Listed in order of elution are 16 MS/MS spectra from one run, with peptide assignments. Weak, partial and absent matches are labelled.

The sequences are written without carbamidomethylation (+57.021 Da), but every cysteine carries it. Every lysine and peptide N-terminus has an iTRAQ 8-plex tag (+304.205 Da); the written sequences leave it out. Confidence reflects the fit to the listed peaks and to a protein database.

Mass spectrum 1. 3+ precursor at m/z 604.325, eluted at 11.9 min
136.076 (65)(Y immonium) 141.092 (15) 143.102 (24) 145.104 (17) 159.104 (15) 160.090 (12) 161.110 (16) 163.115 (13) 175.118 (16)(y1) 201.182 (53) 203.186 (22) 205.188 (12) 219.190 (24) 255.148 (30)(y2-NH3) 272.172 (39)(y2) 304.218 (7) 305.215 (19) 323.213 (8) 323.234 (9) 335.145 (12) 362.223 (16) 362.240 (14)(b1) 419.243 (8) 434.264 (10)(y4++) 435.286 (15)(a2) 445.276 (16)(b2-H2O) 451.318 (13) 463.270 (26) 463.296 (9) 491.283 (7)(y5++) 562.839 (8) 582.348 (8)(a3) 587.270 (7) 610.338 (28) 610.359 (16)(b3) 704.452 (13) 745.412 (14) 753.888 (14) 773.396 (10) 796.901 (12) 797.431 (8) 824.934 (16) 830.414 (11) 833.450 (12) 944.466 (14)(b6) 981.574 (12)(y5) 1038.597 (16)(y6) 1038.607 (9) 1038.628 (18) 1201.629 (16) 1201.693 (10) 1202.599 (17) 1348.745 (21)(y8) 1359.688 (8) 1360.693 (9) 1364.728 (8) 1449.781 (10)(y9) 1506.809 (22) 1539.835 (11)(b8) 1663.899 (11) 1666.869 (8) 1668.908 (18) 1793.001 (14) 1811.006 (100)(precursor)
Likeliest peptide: GTFYGNYKPR
Match confidence: high
Observed mass: 1809.953 Da

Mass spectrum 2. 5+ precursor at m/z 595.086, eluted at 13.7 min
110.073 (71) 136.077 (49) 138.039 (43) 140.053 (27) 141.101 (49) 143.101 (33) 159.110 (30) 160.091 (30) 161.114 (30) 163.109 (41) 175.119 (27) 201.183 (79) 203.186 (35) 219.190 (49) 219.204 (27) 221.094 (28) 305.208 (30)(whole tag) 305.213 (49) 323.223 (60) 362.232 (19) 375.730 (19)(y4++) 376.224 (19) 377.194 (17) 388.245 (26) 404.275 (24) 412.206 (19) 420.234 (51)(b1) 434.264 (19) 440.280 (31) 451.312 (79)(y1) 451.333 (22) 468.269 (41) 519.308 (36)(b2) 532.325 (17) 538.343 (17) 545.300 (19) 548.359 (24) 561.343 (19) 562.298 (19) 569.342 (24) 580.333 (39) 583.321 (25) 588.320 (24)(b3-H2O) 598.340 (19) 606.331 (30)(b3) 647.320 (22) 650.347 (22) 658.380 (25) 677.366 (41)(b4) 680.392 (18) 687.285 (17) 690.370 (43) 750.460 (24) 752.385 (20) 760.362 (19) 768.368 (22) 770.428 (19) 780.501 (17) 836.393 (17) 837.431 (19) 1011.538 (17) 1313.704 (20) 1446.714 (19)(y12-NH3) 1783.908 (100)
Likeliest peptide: DVSANDGESETVAATSQSPAPAMK
Match confidence: fairly high
Species: Arachis hypogaea
Observed mass: 2970.394 Da

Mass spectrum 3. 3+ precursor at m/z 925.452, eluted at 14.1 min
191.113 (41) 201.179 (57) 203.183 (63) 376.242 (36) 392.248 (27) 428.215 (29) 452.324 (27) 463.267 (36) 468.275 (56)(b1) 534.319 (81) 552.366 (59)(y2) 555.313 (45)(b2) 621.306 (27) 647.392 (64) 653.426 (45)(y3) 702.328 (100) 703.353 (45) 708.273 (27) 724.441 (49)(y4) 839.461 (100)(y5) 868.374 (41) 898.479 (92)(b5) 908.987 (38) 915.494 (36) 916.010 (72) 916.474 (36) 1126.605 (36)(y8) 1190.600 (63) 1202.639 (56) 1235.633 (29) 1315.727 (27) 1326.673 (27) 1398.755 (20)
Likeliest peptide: YSM[Oxidation]PVYENDDNSSIDATTK
Match confidence: fairly high
Observed mass: 2773.334 Da

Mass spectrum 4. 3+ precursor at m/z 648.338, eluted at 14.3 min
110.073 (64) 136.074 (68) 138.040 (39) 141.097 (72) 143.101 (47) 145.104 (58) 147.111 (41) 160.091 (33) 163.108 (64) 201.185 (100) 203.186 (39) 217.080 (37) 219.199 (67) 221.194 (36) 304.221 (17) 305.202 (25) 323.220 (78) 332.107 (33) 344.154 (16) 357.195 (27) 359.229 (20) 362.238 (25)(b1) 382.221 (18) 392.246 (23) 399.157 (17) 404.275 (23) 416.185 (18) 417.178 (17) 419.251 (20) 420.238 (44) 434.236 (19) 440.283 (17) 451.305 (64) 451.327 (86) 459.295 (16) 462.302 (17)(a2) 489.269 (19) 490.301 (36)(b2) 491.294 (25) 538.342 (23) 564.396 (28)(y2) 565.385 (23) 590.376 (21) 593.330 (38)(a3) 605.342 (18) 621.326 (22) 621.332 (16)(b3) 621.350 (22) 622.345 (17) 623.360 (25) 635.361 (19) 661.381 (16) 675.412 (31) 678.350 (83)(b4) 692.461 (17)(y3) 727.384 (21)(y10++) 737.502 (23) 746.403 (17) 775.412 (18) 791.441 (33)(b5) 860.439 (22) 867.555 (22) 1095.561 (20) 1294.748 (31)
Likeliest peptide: GQMGLSEDEQIK
Match confidence: fairly high
Observed mass: 1941.992 Da

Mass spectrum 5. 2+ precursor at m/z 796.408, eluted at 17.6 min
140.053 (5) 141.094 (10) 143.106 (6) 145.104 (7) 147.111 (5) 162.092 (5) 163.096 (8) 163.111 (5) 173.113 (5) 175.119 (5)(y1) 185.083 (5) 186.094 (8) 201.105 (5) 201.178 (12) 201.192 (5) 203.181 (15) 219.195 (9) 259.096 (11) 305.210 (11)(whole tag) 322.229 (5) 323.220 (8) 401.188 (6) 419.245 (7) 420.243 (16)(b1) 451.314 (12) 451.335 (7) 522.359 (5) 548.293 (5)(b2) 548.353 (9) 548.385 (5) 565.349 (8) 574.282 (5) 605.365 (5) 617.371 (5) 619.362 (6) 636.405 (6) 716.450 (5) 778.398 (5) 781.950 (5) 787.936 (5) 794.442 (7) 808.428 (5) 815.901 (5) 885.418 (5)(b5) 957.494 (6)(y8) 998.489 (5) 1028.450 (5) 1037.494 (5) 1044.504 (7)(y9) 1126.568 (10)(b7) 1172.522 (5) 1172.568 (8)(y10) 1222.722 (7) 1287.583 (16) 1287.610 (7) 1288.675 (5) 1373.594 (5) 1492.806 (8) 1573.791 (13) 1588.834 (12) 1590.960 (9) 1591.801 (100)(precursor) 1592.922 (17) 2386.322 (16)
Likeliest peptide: DQSSYLQGFSR
Match confidence: fairly high
Observed mass: 1590.801 Da

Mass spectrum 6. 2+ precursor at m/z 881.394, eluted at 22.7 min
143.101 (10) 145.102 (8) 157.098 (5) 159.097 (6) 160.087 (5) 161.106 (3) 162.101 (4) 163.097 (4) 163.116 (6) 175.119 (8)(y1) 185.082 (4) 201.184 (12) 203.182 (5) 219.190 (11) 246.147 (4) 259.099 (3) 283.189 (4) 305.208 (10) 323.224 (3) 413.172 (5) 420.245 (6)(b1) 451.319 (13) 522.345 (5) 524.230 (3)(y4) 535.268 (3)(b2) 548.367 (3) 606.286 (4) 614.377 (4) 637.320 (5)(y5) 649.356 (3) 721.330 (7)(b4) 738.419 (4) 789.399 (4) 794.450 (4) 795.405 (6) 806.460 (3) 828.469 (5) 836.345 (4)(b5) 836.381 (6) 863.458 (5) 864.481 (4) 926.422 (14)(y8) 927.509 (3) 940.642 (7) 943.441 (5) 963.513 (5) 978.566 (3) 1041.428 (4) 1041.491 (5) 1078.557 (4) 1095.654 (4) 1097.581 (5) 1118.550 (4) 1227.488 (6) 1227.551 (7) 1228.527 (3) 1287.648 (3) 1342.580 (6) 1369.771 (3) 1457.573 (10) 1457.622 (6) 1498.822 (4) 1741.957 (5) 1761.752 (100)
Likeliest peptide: DDADDMGTLMMSR
Match confidence: fairly high
Observed mass: 1760.773 Da

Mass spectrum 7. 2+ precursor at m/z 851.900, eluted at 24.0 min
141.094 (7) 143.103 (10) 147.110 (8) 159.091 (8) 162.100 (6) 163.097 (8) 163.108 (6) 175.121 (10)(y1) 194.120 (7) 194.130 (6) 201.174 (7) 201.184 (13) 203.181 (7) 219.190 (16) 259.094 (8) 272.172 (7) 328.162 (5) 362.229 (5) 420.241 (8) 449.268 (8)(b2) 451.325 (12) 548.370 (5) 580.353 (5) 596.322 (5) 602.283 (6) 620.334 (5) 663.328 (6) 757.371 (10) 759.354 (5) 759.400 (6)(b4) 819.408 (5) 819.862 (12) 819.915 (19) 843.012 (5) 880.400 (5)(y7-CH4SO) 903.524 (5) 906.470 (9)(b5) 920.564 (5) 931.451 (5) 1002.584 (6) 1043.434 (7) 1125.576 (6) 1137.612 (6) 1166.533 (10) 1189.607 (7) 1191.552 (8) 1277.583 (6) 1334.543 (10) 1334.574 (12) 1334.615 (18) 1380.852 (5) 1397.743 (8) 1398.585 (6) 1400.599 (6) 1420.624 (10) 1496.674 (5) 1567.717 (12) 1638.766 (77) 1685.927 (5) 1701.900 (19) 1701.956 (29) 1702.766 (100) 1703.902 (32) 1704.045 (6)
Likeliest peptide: GSFYFM[Oxidation]EMNTR
Match confidence: low
Lower-ranked matches: GSFYFMEM[Oxidation]NTR (low)
The doubt is over which residue is modified.
Observed mass: 1701.785 Da

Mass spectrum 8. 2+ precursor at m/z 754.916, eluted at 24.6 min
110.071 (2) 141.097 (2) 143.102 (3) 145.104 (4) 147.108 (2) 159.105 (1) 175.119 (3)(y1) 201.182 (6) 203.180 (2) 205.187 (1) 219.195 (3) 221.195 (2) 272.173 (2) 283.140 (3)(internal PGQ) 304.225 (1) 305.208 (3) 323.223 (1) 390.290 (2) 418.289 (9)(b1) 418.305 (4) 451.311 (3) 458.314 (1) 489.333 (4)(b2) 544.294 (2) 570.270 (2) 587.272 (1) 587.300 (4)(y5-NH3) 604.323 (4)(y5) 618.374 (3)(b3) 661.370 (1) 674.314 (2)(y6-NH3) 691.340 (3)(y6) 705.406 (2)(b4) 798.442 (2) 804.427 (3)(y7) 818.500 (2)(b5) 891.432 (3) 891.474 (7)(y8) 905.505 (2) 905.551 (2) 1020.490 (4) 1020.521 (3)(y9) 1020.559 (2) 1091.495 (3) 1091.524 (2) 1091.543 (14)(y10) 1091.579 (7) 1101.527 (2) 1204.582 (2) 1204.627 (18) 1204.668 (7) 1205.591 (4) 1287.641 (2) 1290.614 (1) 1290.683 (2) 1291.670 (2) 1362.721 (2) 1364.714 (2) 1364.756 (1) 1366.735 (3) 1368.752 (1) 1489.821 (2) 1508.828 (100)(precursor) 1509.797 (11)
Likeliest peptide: LAESLSPGQFR
Match confidence: high
Observed mass: 1507.817 Da

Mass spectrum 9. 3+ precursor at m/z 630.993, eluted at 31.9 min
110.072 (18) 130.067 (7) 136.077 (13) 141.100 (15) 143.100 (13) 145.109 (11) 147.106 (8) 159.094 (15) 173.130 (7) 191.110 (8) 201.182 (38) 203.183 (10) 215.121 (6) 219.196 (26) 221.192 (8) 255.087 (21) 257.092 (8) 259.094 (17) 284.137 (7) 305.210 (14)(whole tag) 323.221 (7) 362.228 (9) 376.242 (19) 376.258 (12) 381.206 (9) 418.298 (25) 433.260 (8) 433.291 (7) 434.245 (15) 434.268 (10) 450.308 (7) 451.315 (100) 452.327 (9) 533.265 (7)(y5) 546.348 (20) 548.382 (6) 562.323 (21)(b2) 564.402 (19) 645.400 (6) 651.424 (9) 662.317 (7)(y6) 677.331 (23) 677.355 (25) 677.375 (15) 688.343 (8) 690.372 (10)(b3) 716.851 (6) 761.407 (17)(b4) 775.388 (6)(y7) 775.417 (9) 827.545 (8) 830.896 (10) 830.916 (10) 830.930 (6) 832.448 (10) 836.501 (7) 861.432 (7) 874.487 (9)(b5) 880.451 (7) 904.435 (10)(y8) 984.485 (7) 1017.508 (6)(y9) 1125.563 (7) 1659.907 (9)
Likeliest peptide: EQQALLELEDTAAR
Match confidence: fairly high
Observed mass: 1889.957 Da

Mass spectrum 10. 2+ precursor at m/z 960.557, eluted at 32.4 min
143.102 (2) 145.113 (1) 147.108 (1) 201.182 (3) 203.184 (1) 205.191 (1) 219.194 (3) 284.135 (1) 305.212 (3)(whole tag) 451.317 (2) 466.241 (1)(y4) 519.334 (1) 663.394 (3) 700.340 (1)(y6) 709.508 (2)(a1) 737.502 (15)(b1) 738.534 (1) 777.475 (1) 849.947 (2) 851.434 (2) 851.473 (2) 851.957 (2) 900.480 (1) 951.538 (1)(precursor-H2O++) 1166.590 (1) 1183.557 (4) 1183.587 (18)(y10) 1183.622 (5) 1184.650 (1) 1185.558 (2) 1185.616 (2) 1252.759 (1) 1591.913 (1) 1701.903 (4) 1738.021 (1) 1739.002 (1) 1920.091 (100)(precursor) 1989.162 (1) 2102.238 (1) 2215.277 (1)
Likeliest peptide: KPWSLSFSFGR
Match confidence: fairly high
Observed mass: 1919.099 Da

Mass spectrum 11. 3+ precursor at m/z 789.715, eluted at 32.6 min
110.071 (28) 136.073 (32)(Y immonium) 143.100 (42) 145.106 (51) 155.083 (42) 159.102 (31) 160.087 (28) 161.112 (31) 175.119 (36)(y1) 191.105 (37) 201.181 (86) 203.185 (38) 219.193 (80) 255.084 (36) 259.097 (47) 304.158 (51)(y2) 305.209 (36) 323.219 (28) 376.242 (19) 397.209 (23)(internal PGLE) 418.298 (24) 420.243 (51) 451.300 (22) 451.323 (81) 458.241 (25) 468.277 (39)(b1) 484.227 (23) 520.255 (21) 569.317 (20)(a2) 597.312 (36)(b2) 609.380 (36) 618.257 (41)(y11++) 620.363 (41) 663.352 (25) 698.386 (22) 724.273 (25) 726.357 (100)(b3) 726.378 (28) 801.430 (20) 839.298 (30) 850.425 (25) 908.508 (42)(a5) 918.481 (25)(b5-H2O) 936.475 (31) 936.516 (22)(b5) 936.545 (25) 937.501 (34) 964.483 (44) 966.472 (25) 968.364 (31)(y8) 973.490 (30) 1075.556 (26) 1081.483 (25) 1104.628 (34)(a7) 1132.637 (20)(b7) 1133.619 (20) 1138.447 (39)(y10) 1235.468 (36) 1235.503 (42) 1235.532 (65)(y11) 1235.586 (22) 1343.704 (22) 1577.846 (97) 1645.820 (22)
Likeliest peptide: YEEPLPVPGLEDSSMDER
Match confidence: high
Observed mass: 2366.123 Da

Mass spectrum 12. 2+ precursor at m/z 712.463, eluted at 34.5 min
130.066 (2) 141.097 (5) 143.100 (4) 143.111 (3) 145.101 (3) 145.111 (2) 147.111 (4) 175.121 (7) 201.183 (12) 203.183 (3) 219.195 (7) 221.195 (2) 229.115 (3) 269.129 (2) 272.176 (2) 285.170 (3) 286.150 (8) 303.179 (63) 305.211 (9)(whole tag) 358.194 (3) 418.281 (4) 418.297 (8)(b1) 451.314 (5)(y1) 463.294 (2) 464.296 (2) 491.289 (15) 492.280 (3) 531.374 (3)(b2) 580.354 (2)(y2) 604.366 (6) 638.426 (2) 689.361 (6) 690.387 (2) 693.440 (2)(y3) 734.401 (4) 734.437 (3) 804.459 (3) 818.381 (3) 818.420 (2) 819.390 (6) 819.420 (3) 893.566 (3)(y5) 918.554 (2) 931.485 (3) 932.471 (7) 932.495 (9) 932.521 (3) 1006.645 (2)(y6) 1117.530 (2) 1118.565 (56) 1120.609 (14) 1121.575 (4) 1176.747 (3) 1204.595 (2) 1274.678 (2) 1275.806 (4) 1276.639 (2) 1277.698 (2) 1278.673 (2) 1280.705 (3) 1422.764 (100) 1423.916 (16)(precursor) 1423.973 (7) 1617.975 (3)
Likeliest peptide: IISIIEK
Match confidence: very low
Lower-ranked matches: LLSLIEK (very low); LLSLLEK (very low); IISLIEK (very low)
Leucine and isoleucine cannot be told apart here.
Observed mass: 1422.911 Da

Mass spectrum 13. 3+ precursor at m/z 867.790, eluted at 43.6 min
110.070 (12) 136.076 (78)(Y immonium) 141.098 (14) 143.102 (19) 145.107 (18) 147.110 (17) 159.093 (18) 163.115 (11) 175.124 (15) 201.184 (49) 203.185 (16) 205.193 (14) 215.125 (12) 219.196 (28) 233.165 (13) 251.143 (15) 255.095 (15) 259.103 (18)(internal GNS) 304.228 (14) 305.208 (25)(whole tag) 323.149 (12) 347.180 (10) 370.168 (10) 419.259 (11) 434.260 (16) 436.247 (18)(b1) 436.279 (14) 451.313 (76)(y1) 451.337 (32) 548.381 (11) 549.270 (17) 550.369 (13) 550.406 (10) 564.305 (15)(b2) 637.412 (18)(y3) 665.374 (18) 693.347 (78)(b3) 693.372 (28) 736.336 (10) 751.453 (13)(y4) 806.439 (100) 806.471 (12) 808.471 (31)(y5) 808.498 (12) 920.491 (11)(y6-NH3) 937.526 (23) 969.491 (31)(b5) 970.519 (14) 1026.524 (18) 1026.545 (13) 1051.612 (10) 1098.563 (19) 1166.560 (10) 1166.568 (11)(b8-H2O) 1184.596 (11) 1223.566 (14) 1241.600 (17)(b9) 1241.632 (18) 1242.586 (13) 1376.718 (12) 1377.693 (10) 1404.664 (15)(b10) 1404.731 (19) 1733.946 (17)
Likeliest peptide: MQEIYGASGYFLEGNSVK
Match confidence: high
Species: Arachis hypogaea
Observed mass: 2600.348 Da

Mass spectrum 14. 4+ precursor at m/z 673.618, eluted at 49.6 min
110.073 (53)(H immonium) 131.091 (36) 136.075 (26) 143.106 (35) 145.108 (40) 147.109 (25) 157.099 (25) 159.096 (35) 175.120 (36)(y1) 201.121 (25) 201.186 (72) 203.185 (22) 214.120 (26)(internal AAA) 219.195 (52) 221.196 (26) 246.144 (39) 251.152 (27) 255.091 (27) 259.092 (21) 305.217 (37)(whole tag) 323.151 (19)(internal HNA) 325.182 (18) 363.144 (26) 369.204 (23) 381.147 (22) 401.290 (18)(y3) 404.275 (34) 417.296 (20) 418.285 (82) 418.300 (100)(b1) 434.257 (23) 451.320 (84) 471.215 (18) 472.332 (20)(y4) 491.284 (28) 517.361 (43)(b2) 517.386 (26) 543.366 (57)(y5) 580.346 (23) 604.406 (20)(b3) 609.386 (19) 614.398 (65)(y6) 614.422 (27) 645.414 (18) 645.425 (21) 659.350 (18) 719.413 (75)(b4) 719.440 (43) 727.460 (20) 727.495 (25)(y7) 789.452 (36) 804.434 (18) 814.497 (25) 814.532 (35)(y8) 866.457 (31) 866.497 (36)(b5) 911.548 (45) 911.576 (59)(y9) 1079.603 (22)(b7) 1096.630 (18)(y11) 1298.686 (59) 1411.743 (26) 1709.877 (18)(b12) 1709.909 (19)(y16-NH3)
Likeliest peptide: IVSDFVNEHIHNAPSLAAALIR
Match confidence: high
Observed mass: 2690.443 Da

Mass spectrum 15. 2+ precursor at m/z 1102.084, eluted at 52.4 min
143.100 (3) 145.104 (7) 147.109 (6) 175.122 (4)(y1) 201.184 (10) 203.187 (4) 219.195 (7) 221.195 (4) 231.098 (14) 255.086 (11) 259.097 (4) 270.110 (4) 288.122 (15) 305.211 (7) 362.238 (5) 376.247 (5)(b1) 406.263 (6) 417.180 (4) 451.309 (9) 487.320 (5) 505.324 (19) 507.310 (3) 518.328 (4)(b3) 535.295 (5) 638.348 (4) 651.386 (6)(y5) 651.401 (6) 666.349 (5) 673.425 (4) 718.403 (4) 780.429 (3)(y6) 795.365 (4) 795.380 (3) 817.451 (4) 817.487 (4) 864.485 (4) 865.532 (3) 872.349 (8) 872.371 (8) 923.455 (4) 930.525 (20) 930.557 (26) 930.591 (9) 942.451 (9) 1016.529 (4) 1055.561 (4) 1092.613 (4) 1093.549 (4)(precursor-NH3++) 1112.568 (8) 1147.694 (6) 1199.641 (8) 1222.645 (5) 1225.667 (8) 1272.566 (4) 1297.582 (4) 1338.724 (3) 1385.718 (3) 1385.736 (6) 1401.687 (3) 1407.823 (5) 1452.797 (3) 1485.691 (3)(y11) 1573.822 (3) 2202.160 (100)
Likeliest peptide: AAASLFNWEEEIYVTR
Match confidence: fairly high
Observed mass: 2202.153 Da

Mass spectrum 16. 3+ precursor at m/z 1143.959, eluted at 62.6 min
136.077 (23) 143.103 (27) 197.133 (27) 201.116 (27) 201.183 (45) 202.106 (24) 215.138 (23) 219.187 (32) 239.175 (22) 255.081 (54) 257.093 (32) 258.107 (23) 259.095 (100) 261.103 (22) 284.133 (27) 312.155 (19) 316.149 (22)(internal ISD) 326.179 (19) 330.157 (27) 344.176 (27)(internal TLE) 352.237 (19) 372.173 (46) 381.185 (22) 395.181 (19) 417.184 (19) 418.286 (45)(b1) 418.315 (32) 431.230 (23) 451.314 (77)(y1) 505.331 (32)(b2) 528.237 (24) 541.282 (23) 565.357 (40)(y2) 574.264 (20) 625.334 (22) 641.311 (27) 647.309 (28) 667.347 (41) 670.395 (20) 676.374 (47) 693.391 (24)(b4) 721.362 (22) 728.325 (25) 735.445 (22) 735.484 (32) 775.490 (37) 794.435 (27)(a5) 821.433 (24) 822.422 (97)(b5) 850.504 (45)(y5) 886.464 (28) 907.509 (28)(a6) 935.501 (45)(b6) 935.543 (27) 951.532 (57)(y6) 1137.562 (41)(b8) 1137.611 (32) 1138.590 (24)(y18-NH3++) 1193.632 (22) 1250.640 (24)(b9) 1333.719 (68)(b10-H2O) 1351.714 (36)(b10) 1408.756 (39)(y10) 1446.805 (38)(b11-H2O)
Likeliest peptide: LSGMEISDLTLELSDLSQEITDGINK
Match confidence: fairly high
Species: Arachis hypogaea
Observed mass: 3428.855 Da

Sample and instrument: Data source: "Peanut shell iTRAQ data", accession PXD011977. Species: Arachis hypogaea. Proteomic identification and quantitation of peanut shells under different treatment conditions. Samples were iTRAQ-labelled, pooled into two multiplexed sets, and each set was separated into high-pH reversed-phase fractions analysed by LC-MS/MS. The sample: run type: fraction series; material: shell; extract: high-pH reversed-phase peptide fraction; itraq channels: mixed treatment conditions. The protein sample was treated with trypsin for digestion. Data were collected on TripleTOF 5600.